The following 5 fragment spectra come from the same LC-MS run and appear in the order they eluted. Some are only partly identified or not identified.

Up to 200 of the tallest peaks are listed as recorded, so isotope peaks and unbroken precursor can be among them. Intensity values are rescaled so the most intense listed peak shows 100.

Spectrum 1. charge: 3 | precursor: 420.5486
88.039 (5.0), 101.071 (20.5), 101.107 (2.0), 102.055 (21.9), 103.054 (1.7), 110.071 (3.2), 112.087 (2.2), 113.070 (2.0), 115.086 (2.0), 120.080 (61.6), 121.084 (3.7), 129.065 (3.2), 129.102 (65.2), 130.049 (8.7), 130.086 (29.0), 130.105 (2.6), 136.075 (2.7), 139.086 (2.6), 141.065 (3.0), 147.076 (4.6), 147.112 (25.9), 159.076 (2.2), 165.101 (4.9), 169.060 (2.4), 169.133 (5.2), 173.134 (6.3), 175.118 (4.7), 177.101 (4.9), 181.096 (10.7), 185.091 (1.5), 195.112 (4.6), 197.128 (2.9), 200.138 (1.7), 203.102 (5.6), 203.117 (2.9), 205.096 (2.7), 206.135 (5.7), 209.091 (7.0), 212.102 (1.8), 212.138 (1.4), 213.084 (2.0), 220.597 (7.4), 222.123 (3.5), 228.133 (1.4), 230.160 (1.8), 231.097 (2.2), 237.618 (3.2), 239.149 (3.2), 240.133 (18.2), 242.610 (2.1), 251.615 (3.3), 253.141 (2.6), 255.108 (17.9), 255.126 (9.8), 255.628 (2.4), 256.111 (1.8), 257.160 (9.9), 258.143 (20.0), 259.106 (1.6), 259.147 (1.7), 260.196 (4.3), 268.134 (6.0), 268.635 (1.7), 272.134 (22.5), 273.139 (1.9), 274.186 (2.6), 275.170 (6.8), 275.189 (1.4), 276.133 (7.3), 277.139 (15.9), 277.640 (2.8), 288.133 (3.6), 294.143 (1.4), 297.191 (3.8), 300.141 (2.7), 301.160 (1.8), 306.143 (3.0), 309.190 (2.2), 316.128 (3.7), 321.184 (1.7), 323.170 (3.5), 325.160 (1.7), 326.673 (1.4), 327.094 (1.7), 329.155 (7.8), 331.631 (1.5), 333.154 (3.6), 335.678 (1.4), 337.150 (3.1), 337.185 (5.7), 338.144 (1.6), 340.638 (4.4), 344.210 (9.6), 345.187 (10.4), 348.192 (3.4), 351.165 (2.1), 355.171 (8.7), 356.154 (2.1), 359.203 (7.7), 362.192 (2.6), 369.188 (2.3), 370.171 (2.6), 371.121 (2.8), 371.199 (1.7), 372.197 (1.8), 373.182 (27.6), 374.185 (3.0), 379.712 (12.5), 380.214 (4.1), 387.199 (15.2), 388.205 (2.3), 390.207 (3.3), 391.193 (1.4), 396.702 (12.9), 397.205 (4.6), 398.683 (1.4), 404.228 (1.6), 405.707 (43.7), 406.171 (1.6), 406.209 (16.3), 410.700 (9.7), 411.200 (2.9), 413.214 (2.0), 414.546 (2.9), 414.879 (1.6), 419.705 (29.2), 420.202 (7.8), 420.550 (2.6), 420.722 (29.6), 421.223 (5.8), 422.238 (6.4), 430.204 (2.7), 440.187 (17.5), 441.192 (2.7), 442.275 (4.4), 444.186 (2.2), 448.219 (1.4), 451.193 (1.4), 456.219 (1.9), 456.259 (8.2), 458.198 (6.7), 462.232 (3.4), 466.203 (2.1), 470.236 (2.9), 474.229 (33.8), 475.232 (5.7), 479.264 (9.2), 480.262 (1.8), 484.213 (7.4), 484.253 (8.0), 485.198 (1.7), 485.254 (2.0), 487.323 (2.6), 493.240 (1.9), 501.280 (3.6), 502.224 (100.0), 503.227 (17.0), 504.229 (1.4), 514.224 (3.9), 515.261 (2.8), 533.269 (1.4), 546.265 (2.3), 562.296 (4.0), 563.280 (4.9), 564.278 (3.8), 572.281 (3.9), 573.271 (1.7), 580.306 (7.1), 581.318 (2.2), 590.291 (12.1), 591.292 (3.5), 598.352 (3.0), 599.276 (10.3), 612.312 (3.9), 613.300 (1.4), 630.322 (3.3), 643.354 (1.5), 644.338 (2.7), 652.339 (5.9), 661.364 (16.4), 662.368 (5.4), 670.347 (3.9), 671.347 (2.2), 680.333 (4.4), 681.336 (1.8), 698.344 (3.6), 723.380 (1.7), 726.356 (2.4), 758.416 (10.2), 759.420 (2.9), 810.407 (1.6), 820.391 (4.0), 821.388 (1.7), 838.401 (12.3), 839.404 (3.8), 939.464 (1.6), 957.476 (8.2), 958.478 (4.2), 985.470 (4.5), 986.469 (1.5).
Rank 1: DRTEPVT(-h2o)GFQK
Estimated confidence: unlikely
Competing matches: n/a
Peak assignments:
- y1, 147.112
- y2, 275.170
- y3, 422.238
- y4, 479.264
- y4^2, 240.133
- y5, 562.296
- y6, 661.364
- y7, 758.416
- y7^2, 379.712
- b2, 272.134
- b3, 373.182
- b4, 502.224
- b4^2, 251.615
- b5, 599.276
- b5^2, 300.141
- b6, 698.344
- b7^2, 391.193
- b8, 838.401
- b9, 985.470
- b9^2, 493.240
- y1-H2O, 129.102
- y1-NH3, 130.086
- y2-H2O, 257.160
- y2-NH3, 258.143
- y3-H2O, 404.228
- y4-NH3, 462.232
- y6-H2O, 643.354
- y6-NH3, 644.338
- y7-NH3^2, 371.199
- b2-NH3, 255.108
- b3-H2O, 355.171
- b3-NH3, 356.154
- b4-H2O, 484.213
- b4-NH3, 485.198
- b4-H2O^2, 242.610
- b6-H2O, 680.333
- b8-H2O, 820.391
- b8-H2O^2, 410.700
- a1, 88.039
- a3, 345.187
- a4, 474.229
- a6, 670.347
- a8, 810.407
- a9, 957.476
- precursor-H2O^3, 414.546
- precursor^3, 420.550
- precursor^2, 630.322
- int(T(-h2o)G-CO), 113.070
- int(T(-h2o)G), 141.065
- int(PV-CO), 169.133
- int(GF-CO), 177.101
- int(PV), 197.128
- int(TE-CO), 203.102
- int(GF), 205.096
- int(TE-H2O), 213.084
- int(TE), 231.097
- int(FQ), 276.133
- int(T(-h2o)GF), 288.133
- int(GFQ), 333.154
- int(PVT(-h2o)G), 337.185
- int(RTE-H2O), 369.188
- int(RTE), 387.199
- int(RTEP), 484.253
- int(PVT(-h2o)GFQ), 612.312
- immonium Q, 101.071
- immonium K, 101.107
- immonium E, 102.055
- immonium R-NH3, 112.087
- immonium F, 120.080
- immonium F iso1, 121.084
- y1-H2O iso1, 130.105
- b2-NH3 iso1, 256.111
- y2-NH3 iso1, 259.147
- b2 iso1, 273.139
- b3 iso1, 374.185
- y7^2 iso1, 380.214
- int(RTE) iso1, 388.205
- b8-H2O^2 iso1, 411.200
- precursor-H2O^3 iso1, 414.879
- a4 iso1, 475.232
- int(RTEP) iso1, 485.254
- b4 iso1, 503.227
- b4 iso2, 504.229
- y6 iso1, 662.368
- a6 iso1, 671.347
- b6-H2O iso1, 681.336
- y7 iso1, 759.420
- b8-H2O iso1, 821.388
- b8 iso1, 839.404
- a9 iso1, 958.478
- b9 iso1, 986.469

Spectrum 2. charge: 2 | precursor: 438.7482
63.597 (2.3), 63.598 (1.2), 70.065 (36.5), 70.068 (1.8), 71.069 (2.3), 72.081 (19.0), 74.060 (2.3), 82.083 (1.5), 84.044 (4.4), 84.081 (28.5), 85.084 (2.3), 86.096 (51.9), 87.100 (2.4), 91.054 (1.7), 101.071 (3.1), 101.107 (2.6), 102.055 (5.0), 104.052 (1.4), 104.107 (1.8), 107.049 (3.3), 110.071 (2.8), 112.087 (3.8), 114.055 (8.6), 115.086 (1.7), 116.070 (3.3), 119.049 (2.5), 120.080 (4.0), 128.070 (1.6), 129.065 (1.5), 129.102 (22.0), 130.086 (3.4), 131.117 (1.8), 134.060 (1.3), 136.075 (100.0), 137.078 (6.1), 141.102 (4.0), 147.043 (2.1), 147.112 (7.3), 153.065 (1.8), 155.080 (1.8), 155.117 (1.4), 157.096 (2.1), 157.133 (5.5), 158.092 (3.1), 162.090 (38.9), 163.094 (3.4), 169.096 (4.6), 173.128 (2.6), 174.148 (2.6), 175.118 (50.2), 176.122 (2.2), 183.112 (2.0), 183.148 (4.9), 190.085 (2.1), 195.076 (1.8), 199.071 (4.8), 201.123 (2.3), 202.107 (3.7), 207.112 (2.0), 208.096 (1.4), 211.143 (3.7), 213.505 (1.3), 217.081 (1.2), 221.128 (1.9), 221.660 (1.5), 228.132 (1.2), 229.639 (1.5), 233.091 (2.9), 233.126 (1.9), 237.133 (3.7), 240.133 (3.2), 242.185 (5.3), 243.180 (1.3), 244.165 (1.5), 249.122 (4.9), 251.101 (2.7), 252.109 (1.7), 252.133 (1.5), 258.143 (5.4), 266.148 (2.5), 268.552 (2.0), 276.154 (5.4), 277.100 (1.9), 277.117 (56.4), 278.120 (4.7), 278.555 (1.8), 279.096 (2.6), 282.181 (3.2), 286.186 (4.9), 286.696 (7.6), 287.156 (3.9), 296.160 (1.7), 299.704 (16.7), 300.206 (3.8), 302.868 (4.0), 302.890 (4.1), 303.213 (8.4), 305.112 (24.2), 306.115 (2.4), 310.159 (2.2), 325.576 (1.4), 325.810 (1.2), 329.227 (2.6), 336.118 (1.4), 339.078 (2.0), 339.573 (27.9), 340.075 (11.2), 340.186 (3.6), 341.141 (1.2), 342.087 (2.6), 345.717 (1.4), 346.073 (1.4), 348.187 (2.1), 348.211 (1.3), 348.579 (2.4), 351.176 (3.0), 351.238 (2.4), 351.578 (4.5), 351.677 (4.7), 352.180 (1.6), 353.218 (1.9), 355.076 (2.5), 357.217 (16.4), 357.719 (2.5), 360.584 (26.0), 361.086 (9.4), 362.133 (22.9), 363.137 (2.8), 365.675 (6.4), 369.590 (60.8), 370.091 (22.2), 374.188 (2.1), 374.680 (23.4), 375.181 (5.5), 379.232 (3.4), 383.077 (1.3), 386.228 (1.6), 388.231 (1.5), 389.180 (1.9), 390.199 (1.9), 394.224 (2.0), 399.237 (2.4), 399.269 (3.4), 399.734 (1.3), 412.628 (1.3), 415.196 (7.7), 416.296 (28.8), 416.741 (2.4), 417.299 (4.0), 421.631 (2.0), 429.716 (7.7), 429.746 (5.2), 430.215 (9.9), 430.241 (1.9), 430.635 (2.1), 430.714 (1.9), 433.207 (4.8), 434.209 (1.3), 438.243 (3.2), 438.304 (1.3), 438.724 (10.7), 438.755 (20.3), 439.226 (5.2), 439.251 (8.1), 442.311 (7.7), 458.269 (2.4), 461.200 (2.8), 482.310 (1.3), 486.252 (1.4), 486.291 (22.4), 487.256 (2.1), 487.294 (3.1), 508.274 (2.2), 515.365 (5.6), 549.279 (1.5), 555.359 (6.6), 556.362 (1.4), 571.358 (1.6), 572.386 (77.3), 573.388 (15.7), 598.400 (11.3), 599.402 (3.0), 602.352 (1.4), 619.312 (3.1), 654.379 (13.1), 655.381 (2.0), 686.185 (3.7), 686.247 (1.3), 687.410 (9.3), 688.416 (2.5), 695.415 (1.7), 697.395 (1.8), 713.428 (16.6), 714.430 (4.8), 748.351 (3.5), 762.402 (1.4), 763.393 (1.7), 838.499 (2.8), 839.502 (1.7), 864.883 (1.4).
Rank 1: (+26)-YDGVIKR
Estimated confidence: likely
Competing matches: n/a
Peak assignments:
- y1, 175.118
- y2, 303.213
- y3, 416.296
- y4, 515.365
- y5, 572.386
- y5^2, 286.696
- y6, 687.410
- b1, 190.085
- b2, 305.112
- b3, 362.133
- b4, 461.200
- y1-NH3, 158.092
- y2-NH3, 286.186
- y3-NH3, 399.269
- y5-NH3, 555.359
- a1, 162.090
- a2, 277.117
- a4, 433.207
- precursor-H2O^2, 429.746
- int(GV-CO), 129.102
- int(GV), 157.096
- int(IK), 242.185
- immonium V, 72.081
- immonium K-NH3, 84.081
- immonium L/I, 86.096
- immonium K, 101.107
- immonium R-NH3, 112.087
- immonium Y, 136.075
- immonium K-NH3 iso1, 85.084
- immonium L/I iso1, 87.100
- immonium Y iso1, 137.078
- a1 iso1, 163.094
- y1 iso1, 176.122
- a2 iso1, 278.120
- b2 iso1, 306.115
- b3 iso1, 363.137
- y3 iso1, 417.299
- a4 iso1, 434.209
- y5-NH3 iso1, 556.362
- y5 iso1, 573.388
- y6 iso1, 688.416

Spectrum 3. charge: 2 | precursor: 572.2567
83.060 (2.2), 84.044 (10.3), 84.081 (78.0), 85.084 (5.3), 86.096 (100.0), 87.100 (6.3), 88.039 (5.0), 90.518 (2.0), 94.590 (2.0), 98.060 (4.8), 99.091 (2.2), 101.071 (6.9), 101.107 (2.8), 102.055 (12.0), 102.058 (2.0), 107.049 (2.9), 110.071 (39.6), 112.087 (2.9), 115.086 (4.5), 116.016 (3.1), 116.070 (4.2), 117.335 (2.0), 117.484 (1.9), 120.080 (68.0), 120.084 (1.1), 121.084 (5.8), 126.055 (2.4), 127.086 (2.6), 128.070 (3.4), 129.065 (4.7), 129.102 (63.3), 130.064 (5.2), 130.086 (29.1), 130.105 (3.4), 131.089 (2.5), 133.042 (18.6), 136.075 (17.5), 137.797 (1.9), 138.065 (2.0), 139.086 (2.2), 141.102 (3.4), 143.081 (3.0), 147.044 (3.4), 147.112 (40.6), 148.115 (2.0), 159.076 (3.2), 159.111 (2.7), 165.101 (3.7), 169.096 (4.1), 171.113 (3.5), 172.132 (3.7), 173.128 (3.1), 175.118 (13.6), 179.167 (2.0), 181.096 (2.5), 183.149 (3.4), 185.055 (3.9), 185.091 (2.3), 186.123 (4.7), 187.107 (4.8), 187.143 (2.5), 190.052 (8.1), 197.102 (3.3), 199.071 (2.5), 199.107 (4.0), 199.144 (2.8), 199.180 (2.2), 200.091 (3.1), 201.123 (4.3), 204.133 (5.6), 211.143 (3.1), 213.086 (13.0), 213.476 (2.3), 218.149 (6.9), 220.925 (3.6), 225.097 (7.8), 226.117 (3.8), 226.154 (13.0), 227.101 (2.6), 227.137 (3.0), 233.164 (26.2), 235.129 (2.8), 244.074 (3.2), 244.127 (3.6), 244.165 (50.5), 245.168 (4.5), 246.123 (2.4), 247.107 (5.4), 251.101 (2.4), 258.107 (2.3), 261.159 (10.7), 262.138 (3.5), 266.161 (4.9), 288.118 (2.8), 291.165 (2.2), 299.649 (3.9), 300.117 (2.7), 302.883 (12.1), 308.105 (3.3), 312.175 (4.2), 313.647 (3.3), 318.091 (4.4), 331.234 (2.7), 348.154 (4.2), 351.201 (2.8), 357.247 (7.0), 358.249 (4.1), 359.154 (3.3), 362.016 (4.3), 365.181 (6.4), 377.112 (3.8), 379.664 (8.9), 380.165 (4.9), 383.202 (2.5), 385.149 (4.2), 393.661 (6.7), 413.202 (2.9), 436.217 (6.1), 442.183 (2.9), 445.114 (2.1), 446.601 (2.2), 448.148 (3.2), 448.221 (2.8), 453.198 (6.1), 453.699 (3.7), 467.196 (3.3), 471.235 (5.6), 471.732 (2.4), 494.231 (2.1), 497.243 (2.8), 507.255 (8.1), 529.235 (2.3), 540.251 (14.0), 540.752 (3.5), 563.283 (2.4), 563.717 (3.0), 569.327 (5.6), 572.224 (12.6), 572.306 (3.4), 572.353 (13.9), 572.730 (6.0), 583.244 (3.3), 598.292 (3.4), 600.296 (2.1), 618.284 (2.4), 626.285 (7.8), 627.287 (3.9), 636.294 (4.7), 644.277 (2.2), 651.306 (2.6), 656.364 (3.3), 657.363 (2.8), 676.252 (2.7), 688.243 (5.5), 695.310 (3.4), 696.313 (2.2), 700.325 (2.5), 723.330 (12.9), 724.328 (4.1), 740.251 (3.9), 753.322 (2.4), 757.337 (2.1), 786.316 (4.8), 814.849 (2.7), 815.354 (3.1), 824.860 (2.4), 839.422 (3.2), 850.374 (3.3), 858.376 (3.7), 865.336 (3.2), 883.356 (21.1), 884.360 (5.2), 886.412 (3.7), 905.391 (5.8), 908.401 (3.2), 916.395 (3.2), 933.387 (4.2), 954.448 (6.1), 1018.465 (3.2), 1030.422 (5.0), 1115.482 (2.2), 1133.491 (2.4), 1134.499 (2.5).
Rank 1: IFC(cam)SEAAW(diox)K
Estimated confidence: probable
Competing matches: n/a
Species: Mus musculus
Peak assignments:
- y1, 147.112
- y2, 365.181
- y3, 436.217
- y4, 507.255
- y5, 636.294
- y6, 723.330
- y7, 883.356
- y7^2, 442.183
- y8, 1030.422
- b2, 261.159
- y1-H2O, 129.102
- y1-NH3, 130.086
- y2-NH3, 348.154
- y5-H2O, 618.284
- a2, 233.164
- int(SEA), 288.118
- int(SEAA), 359.154
- int(C(cam)SE), 377.112
- int(C(cam)SEA), 448.148
- immonium E-H2O, 84.044
- immonium K-NH3, 84.081
- immonium L/I, 86.096
- immonium K, 101.107
- immonium E, 102.055
- immonium F, 120.080
- immonium C(cam), 133.042
- immonium K-NH3 iso1, 85.084
- immonium L/I iso1, 87.100
- immonium F iso1, 121.084
- y1-H2O iso1, 130.105
- y1-NH3 iso1, 131.089
- y1 iso1, 148.115
- y6 iso1, 724.328
- y7 iso1, 884.360

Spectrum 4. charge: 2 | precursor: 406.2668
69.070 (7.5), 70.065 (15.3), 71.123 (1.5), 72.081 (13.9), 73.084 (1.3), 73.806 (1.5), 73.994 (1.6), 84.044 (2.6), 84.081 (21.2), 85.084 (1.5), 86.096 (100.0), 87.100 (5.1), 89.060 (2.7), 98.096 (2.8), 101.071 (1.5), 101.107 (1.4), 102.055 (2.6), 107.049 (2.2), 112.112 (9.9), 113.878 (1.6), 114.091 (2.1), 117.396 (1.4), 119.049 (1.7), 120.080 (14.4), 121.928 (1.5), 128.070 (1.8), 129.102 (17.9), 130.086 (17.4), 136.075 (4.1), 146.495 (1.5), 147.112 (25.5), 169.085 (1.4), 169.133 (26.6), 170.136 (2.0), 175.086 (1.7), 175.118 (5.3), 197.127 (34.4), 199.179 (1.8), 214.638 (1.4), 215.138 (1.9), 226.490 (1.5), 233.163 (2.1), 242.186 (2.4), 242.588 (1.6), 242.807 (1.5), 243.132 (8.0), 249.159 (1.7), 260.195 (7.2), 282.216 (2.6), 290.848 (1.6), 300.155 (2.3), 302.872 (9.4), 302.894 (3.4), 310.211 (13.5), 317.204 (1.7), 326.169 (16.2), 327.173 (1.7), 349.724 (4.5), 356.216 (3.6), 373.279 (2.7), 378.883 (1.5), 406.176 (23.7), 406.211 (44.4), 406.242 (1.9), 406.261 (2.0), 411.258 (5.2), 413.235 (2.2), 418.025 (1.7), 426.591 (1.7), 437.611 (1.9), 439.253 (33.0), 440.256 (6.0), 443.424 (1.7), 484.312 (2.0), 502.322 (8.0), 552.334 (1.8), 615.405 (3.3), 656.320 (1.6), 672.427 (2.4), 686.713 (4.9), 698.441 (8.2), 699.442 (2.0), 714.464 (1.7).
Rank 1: (+26)-IGIEIIK
Estimated confidence: probable
Competing matches: n/a
Species: Mus musculus
Peak assignments:
- y1, 147.112
- y2, 260.195
- y3, 373.279
- y4, 502.322
- y5, 615.405
- y6, 672.427
- b2, 197.127
- b3, 310.211
- b4, 439.253
- b5, 552.334
- y1-H2O, 129.102
- y1-NH3, 130.086
- y2-H2O, 242.186
- y4-H2O, 484.312
- a1, 112.112
- a2, 169.133
- a3, 282.216
- a4, 411.258
- int(IE-CO), 215.138
- int(IE), 243.132
- int(GIE), 300.155
- int(IEI), 356.216
- int(GIEI), 413.235
- immonium E-H2O, 84.044
- immonium K-NH3, 84.081
- immonium L/I, 86.096
- immonium K, 101.107
- immonium E, 102.055
- immonium K-NH3 iso1, 85.084
- immonium L/I iso1, 87.100
- a2 iso1, 170.136
- b4 iso1, 440.256

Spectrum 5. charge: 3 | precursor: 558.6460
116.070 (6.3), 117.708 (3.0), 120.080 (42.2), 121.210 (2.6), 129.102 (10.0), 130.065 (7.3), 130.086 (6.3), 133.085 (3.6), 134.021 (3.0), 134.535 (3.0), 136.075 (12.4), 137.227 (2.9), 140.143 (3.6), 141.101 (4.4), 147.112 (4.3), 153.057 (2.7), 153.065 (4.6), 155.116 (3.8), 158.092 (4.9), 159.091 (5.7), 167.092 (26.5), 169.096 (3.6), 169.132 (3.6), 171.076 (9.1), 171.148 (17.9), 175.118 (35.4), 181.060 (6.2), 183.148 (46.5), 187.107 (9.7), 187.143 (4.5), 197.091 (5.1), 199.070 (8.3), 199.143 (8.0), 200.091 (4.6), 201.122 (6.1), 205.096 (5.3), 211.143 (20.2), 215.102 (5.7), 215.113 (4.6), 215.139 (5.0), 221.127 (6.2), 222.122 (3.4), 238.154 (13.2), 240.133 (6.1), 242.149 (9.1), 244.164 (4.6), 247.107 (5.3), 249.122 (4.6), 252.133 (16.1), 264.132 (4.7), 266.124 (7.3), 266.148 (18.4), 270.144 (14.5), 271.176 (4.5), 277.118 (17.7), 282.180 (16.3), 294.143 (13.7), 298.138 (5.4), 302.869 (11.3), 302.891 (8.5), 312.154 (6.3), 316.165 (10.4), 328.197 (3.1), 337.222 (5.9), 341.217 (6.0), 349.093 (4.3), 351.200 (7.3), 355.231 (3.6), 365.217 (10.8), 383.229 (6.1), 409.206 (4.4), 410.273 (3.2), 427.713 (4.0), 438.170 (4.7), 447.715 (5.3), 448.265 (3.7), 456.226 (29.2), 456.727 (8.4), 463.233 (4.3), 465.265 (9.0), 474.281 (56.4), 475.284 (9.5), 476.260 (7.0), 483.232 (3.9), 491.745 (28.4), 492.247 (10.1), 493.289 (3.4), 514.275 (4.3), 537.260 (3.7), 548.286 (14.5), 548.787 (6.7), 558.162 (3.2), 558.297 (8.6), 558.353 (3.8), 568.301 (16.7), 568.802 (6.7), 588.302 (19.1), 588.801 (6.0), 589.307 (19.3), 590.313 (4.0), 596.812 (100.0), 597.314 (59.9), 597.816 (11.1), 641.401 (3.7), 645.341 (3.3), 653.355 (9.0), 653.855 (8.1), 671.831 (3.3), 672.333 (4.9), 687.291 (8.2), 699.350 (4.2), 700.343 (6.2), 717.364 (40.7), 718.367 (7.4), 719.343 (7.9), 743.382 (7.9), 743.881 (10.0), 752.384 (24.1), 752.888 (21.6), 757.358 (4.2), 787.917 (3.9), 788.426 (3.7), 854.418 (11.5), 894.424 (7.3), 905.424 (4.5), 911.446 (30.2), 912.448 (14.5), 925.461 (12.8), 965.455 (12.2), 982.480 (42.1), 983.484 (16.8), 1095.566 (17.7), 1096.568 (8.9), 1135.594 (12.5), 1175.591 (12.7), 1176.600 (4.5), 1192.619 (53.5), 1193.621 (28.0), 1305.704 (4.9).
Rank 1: LPRLPRGSYTPTGTR with an M+2 precursor
Estimated confidence: unlikely
Competing matches: n/a
Peak assignments:
- y1, 175.118
- y5^2, 266.148
- y10, 1095.566
- y10^2, 548.286
- y11, 1192.619
- y11^2, 596.812
- y12, 1305.704
- y12^2, 653.355
- b2, 211.143
- y1-NH3, 158.092
- y3-NH3, 316.165
- y11-NH3, 1175.591
- y11-NH3^2, 588.302
- a2, 183.148
- immonium Y, 136.075
- y10^2 iso1, 548.787
- y11-NH3^2 iso1, 588.801
- y11-NH3^2 iso2, 589.307
- y11^2 iso1, 597.314
- y11^2 iso2, 597.816
- y12^2 iso1, 653.855
- y10 iso1, 1096.568
- y11-NH3 iso1, 1176.600
- y11 iso1, 1193.621

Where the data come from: The sample originates from Mus musculus. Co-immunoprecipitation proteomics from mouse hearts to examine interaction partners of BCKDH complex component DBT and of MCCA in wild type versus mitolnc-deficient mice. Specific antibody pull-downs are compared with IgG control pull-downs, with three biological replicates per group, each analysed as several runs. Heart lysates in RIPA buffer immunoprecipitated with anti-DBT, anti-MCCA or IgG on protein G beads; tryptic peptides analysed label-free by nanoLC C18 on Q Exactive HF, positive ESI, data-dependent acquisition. Sample conditions: genotype: wild type; treatment: anti-DBT antibody pull-down. The digest was prepared with trypsin. The spectra were recorded with HCD fragmentation.